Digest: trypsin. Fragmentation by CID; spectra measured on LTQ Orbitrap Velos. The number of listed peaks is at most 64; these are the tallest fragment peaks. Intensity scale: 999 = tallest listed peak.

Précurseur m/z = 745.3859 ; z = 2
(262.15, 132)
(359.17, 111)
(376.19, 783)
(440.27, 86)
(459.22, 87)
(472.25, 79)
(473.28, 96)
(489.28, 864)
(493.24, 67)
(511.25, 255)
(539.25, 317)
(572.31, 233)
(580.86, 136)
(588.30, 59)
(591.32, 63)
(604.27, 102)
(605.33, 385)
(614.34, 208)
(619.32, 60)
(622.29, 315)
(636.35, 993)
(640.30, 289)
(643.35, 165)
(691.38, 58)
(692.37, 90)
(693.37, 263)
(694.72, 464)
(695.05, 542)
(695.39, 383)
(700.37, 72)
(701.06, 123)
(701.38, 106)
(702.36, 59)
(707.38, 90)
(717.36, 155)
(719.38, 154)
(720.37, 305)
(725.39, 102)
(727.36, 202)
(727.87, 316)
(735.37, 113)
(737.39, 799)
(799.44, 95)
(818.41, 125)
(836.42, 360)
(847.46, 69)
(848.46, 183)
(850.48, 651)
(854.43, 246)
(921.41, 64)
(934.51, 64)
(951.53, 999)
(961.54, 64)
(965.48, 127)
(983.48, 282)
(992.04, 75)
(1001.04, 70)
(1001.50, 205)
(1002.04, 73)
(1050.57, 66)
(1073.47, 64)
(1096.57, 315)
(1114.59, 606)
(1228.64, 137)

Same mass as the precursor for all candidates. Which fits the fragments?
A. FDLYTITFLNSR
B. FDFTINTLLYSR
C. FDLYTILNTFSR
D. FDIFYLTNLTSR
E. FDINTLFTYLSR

A.

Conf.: firm
Explained peaks: 262.15 (y2), 489.28 (y4), 636.35 (y5), 737.39 (y6), 850.48 (y7), 951.53 (y8), 614.34 (y10++), 539.25 (b4), 640.30 (b5), 854.43 (b7), 1001.50 (b8), 1114.59 (b9), 359.17 (y3-NH3), 472.25 (y4-NH3), 619.32 (y5-NH3), 719.38 (y6-H2O), 720.37 (y6-NH3), 934.51 (y8-NH3), 605.33 (y10-H2O++), 622.29 (b5-H2O), 735.37 (b6-H2O), 836.42 (b7-H2O), 983.48 (b8-H2O), 1096.57 (b9-H2O), 511.25 (a4)